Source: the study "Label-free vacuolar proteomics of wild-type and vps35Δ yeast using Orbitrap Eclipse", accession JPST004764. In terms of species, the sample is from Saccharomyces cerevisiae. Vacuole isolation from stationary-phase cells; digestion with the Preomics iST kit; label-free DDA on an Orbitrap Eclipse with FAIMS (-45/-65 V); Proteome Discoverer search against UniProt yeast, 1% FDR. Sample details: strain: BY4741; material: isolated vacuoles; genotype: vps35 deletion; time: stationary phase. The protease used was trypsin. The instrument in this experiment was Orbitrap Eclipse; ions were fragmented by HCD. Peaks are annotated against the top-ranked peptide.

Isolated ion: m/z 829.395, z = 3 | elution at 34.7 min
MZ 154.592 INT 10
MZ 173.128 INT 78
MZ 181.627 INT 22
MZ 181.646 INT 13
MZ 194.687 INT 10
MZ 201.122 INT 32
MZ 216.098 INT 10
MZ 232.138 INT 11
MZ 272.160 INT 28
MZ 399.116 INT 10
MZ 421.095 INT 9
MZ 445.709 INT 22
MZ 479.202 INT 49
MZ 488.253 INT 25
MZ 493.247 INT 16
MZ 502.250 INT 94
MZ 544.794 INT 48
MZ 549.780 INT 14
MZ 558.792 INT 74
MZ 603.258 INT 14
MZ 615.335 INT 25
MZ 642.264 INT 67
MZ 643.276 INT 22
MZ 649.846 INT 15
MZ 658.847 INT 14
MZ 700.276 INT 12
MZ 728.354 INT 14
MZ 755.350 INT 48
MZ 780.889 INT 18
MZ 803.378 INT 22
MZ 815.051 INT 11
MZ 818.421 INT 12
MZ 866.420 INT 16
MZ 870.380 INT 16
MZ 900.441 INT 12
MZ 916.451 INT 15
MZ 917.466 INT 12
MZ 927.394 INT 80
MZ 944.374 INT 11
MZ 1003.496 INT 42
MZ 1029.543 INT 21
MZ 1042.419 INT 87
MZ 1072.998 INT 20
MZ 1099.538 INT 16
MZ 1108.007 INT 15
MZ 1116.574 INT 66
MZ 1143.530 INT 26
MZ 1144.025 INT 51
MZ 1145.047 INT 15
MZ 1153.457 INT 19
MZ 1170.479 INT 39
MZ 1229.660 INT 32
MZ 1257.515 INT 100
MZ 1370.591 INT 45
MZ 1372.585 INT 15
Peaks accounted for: {"a2+": 173.13, "b2+": 201.12, "internal SQ": 216.10, "y2+": 232.14, "b3+": 272.16, "b9++": 445.71, "y4+": 479.20, "b10-H2O++": 493.25, "b10++": 502.25, "b11-H2O++": 549.78, "b11++": 558.79, "b12++": 615.34, "y5+": 642.26, "b13-H2O++": 649.85, "b13++": 658.85, "y6+": 755.35, "b8+": 803.38, "b17++": 866.42, "y7+": 870.38, "y8+": 927.39, "b10+": 1003.50, "y9+": 1042.42, "y20++": 1108.01, "b11+": 1116.57, "y21++": 1143.53, "y21++ isotope": 1144.03, "y10-NH3+": 1153.46, "y10+": 1170.48, "b12+": 1229.66, "y11+": 1257.52, "y12+": 1370.59}
Best hit: SIAAGEHHSLILSQDGDLYSC[Carbamidomethyl]GR (prob. 99%)
Modifications: carbamidomethylation on C21; Elemental formula: C104H164N32O37S; Calculated mass: 2485.1656 Da; Share of listed intensity explained: 76%; Source protein: Guanine nucleotide exchange factor SRM1 (SRM1, P21827)